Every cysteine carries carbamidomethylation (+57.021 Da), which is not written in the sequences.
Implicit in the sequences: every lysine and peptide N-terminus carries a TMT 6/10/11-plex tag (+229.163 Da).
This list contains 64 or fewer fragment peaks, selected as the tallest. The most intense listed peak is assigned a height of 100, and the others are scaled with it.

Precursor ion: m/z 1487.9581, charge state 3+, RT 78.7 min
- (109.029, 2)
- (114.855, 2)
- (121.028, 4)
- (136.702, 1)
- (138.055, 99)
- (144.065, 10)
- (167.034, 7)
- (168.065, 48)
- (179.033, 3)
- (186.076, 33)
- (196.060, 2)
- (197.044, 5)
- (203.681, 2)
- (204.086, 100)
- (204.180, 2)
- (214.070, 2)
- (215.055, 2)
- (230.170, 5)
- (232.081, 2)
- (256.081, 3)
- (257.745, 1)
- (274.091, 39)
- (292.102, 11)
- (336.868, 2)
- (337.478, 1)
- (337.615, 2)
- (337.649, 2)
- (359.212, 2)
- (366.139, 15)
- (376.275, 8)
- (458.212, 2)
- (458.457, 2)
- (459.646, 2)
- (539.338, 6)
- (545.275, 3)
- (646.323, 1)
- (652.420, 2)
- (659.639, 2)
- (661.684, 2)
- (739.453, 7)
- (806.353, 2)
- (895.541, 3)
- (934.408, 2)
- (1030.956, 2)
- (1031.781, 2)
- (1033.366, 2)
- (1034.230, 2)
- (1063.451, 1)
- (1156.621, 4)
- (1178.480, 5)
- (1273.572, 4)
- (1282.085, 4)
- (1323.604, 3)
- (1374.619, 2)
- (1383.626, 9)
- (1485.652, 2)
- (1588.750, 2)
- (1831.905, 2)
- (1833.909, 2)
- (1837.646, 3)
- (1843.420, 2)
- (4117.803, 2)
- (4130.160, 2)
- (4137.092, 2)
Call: EGETCGAEDNDTCGVSLYK with an N-glycan of about 1899 Da, composition not settled
How sure: fairly high, 90%
Fragment ions: HexNAc fragment oxonium (138.055), HexNAc fragment oxonium (144.065), HexNAc-2H2O oxonium (168.065), HexNAc-H2O oxonium (186.076), HexNAc oxonium (204.086), whole tag (230.170), b1 (359.212), HexHexNAc oxonium (366.139), y1 (376.275), y2 (539.338), b3 (545.275), b4 (646.323), y3 (652.420), y4 (739.453), b5 (806.353), y6 (895.541), b7 (934.408), b8 (1063.451), y8 (1156.621), b9 (1178.480), Y0²⁺ (1282.085), Y1²⁺ (1383.626)

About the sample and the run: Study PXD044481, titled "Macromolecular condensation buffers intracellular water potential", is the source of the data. The sample derives from Mus musculus. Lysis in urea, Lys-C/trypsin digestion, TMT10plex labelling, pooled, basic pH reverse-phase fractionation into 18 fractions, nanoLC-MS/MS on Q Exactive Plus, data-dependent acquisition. Sample details: material: primary lung fibroblasts; tmt channels: control, hypoosmotic, hyperosmotic, low temperature, high temperature (duplicates) mixed in one run. The proteins underwent trypsin digestion. The method of fragmentation was HCD.